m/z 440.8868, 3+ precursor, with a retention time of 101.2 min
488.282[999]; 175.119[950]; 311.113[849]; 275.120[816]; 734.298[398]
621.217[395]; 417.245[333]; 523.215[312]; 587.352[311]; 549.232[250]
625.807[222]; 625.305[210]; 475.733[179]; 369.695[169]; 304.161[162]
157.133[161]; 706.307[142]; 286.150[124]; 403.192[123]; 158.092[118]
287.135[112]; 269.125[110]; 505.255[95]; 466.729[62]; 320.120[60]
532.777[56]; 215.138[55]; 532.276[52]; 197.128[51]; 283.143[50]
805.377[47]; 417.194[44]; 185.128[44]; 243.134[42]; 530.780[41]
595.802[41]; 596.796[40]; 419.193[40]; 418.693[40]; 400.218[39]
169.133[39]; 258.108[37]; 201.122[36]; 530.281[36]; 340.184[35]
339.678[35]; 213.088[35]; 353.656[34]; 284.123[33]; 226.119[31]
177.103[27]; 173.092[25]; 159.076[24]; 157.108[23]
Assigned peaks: y_1 +R at 175.119, y_2 +E at 304.161, y_3 +L at 417.245, y_4 +A at 488.282, y_5 +V at 587.352, y_8^2+ +PD(ca)L at 475.733, y_9^2+ +I at 532.276, y_10^2+ +E at 596.796, y_11^2+ +G at 625.305, b_3 +AGE at 258.108, b_6 +IPD(ca) at 621.217, b_7 +L at 734.298, y_1-H2O at 157.108, y_1-NH3 at 158.092, y_2-H2O at 286.150, y_2-NH3 at 287.135, y_3-NH3 at 400.218, y_7-NH3^2+ at 418.693, y_8-H2O^2+ at 466.729, a_7 at 706.307, internal-AL-CO at 157.133, internal-AL at 185.128, internal-EI-CO at 215.138, internal-EI at 243.134, internal-EIP at 340.184, y_7-NH3^2+ isotope at 419.193, y_9^2+ isotope at 532.777, y_11^2+ isotope at 625.807
Peptide: AGEIPDLVALER with a calcium ion in place of two protons (+37.947 Da); the site is not settled - 0.90
Protein match: Large ribosomal subunit protein bL25 (rplY, Q5LV90)
Protein positions: 2-13
Taxon: Ruegeria pomeroyi
Observed mass: 1319.639 Da

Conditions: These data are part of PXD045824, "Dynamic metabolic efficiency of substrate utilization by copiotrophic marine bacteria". Species listed for the study: Alteromonas macleodii and Ruegeria pomeroyi DSS-3. Recorded for this sample: strain: DSS-3; material: cells; medium: acetate. The peptides result from digestion with trypsin. Source instrument: Orbitrap Fusion.